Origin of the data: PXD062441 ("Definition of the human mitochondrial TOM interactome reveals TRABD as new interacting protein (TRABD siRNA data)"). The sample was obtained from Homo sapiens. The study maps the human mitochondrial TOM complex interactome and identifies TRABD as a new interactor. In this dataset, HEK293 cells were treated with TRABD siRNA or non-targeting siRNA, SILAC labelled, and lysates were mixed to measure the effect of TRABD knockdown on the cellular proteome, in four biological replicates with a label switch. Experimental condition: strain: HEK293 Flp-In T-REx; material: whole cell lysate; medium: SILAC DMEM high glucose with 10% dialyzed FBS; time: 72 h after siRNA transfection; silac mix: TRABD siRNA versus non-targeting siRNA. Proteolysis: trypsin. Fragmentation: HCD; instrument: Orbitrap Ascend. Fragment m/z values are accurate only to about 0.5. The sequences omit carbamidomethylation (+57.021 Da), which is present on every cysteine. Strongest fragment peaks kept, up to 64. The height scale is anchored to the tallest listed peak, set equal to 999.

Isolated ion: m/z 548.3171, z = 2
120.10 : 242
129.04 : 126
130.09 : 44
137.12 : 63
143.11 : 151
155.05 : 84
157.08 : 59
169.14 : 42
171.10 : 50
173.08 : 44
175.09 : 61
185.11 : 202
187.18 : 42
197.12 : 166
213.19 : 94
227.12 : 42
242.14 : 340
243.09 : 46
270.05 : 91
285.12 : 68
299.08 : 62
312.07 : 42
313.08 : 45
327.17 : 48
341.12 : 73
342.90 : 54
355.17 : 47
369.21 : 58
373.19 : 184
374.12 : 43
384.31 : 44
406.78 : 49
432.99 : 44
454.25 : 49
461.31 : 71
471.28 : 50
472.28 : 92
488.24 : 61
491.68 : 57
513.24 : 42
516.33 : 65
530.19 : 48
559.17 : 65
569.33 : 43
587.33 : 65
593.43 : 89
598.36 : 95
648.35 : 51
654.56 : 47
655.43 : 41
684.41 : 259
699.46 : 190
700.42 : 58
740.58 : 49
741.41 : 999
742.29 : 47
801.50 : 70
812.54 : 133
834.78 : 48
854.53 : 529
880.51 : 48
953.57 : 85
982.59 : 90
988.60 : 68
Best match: AAVIGPDVFAK(+8) (almost certain, 99%)
Mass error: -1.7 ppm; Share of listed intensity explained: 51%; Cleavages seen: 8 of 10; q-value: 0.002; Protein: Epiplakin (EPPK1, P58107); Location: 670-680; Species: Homo sapiens; Neutral mass: 1094.620 Da
Interpreted peaks: 120.10 = immonium F | 137.12 = y1-H2O | 143.11 = b2 | 155.05 = y1 | 242.14 = b3 | 327.17 = a4 | 373.19 = y3 | 374.12 = y3 13C | 384.31 = a5 | 454.25 = y4-H2O | 472.28 = y4 | 569.33 = y5-H2O | 587.33 = y5 | 684.41 = y6 | 741.41 = y7 | 742.29 = y7 13C | 854.53 = y8 | 953.57 = y9